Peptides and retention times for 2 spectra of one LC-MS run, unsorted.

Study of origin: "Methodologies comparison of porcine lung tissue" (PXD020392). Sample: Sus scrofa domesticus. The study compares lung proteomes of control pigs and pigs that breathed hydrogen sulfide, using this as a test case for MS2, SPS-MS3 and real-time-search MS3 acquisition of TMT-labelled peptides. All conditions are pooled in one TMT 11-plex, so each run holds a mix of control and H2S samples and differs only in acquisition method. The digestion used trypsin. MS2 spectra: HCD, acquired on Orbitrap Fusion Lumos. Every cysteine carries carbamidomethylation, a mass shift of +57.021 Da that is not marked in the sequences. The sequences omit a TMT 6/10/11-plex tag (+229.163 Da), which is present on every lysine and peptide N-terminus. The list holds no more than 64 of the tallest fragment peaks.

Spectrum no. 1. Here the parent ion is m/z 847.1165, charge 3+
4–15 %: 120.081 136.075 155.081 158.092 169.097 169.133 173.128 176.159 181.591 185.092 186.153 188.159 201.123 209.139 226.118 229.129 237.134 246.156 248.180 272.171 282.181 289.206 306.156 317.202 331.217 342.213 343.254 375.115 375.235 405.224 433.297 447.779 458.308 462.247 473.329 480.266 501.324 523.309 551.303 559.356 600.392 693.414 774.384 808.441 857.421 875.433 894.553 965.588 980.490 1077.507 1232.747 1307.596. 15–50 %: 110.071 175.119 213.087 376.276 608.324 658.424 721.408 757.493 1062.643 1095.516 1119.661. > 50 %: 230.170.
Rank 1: SYAGLSGDDPDLGPAHVVTVIAR
Confidence in the match: high
Lower-ranked matches: none in contention
Fragment annotation: {"175.119": "y1", "246.156": "y2", "458.308": "y4", "559.356": "y5", "658.424": "y6", "757.493": "y7", "894.553": "y8", "447.779": "y8^2", "965.588": "y9", "1062.643": "y10", "1119.661": "y11", "1232.747": "y12", "317.202": "b1", "480.266": "b2", "551.303": "b3", "608.324": "b4", "721.408": "b5", "808.441": "b6", "980.490": "b8", "1095.516": "b9", "1307.596": "b11", "158.092": "y1-NH3", "229.129": "y2-NH3", "342.213": "y3-NH3", "1077.507": "b9-H2O", "289.206": "a1", "523.309": "a3", "693.414": "a5", "155.081": "int(GP)", "169.097": "int(PA)", "173.128": "int(LS-CO)", "185.092": "int(DP-CO)", "201.123": "int(LS)", "209.139": "int(HV-CO)", "213.087": "int(DP)", "226.118": "int(GPA)", "237.134": "int(HV)", "306.156": "int(PAH)", "375.115": "int(SGDD)", "405.224": "int(PAHV)", "110.071": "H immonium", "136.075": "Y immonium", "230.170": "whole tag"}
Recorded at 130.8 min

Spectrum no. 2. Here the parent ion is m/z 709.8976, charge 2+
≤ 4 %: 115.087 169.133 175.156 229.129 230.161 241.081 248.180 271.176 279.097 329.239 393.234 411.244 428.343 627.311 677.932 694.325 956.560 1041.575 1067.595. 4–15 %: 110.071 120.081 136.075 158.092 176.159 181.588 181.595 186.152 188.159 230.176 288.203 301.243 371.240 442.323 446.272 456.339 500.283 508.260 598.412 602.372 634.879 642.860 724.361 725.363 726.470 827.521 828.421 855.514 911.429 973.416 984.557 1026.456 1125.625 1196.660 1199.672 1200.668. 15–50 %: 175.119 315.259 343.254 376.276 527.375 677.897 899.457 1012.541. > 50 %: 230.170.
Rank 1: IIAAQEEM[Oxidation]LR
Confidence in the match: high
Lower-ranked matches: none in contention
Fragment annotation: {"175.119": "y1", "288.203": "y2", "343.254": "b1", "456.339": "b2", "527.375": "b3", "598.412": "b4", "726.470": "b5", "855.514": "b6", "984.557": "b7", "158.092": "y1-NH3", "271.176": "y2-NH3", "371.240": "y3-CH4SO", "500.283": "y4-CH4SO", "828.421": "y7-CH4SO", "899.457": "y8-CH4SO", "1012.541": "y9-CH4SO", "1067.595": "b8-CH4SO", "315.259": "a1", "428.343": "a2", "827.521": "a6", "956.560": "a7", "677.897": "precursor-CH4SO^2", "230.170": "whole tag"}
Recorded at 93.2 min